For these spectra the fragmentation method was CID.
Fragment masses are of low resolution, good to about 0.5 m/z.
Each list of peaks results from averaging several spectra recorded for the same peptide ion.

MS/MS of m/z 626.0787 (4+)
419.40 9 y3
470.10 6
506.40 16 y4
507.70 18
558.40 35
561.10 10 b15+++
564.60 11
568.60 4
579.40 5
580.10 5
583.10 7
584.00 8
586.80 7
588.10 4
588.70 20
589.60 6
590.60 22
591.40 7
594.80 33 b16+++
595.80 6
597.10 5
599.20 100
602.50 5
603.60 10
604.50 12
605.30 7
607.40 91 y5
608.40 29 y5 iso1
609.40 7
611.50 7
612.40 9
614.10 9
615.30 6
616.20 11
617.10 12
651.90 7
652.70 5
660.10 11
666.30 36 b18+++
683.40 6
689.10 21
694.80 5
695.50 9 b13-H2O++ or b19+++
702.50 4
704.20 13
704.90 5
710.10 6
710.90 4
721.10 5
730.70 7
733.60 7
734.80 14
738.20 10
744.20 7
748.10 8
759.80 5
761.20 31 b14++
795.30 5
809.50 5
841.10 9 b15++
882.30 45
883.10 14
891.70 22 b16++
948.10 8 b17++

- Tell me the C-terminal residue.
  R = arginine.

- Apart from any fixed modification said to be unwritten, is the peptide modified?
  Yes, it bears carbamidomethylation on C15.

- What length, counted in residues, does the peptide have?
  Its length is 22 residues.

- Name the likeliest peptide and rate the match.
  RKEATSVLGEHQALC(+57.02)TITSFPR
Match confidence: 98%
Runners-up: n/a